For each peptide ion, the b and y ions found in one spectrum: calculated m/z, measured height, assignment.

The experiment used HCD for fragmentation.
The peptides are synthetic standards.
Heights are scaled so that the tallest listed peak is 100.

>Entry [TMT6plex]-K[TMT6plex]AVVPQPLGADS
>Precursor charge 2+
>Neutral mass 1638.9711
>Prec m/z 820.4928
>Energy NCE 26
m/e  Intensity  annotation
1291.850  1  b8
1081.713  51  b6
883.452  4  y9
856.602  85  b4
784.384  35  y8
767.971  53  b11^2
757.534  24  b3
710.458  39  b10^2
687.331  1  y7
674.939  48  b9^2
658.465  6  b2
646.429  61  b8^2
589.887  13  b7^2
587.428  7  b1
559.272  78  y6
541.360  100  b6^2
462.219  2  y5
349.135  3  y4
221.077  3  y2

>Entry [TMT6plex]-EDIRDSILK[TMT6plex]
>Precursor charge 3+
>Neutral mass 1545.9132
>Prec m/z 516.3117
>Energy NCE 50
m/e  Intensity  annotation
858.452  1  b5
804.503  4  y5
689.476  7  y4
602.444  4  y3
587.324  11  b3
586.330  7  b8^2
537.348  6  y7^2
529.788  1  b7^2
489.360  28  y2
474.240  100  b2
473.246  8  b6^2
429.730  5  b5^2
376.276  33  y1
372.216  3  b4^2
359.213  28  b1

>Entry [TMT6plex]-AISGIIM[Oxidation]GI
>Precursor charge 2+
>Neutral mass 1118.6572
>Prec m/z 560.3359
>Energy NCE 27
m/e  Intensity  annotation
988.570  6  b8
931.548  15  b7
784.513  100  b6
671.429  99  b5
558.345  14  b4
501.323  3  b3
449.243  13  y4
414.291  4  b2
336.159  61  y3
189.123  16  y2
132.102  2  y1

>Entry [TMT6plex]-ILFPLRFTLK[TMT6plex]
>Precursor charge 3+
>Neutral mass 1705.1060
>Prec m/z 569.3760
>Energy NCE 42
m/e  Intensity  annotation
813.544  11  b5
737.476  30  y4
682.437  25  y9^2
625.895  14  y8^2
603.407  94  b3
590.407  28  y3
552.361  14  y7^2
489.360  34  y2
485.326  16  b6^2
456.338  100  b2
376.276  63  y1
343.254  70  b1

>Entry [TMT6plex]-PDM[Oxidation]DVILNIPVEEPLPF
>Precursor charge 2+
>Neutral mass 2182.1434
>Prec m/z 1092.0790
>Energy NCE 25
m/e  Intensity  annotation
1921.019  7  b15
1710.882  17  b13
1581.840  7  b12
1452.797  13  b11
1267.693  1  y11
1256.676  100  b9
1143.592  16  b8
1040.566  3  y9
1029.549  9  b7
927.482  33  y8
916.465  9  b6
803.381  4  b5
731.361  3  y6
704.312  1  b4
602.318  5  y5
473.276  23  y4
442.250  1  b2
376.223  2  y3
263.139  87  y2

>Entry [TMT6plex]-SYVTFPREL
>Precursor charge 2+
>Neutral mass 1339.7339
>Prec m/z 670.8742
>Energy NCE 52
m/e  Intensity  annotation
827.450  2  b5
762.414  2  y6
680.382  20  b4
661.367  3  y5
579.334  50  b3
514.298  12  y4
480.266  100  b2
417.246  2  y3
317.202  82  b1
132.102  6  y1

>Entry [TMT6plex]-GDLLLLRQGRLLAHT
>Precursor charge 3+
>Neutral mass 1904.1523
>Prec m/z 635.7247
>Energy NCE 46
m/e  Intensity  annotation
895.511  8  y8
854.555  14  b6
825.025  4  b13^2
789.506  4  b12^2
752.478  5  y13^2
741.471  45  b5
732.964  5  b11^2
676.422  4  b10^2
639.394  4  y11^2
628.387  92  b4
598.372  7  b9^2
569.861  2  b8^2
515.303  85  b3
505.832  7  b7^2
441.246  3  y4
402.219  100  b2
328.162  7  y3
287.192  8  b1
257.124  33  y2
120.066  5  y1

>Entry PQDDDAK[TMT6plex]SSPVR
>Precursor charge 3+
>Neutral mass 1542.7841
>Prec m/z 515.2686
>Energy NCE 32
m/e  Intensity  annotation
723.873  72  y11^2
685.344  4  b11^2
659.844  100  y10^2
602.330  24  y9^2
545.304  20  y5
544.817  17  y8^2
500.251  3  b7^2
487.303  27  y7^2
458.272  5  y4
451.785  4  y6^2
371.240  3  y3
341.146  3  b3
226.119  13  b2
175.119  20  y1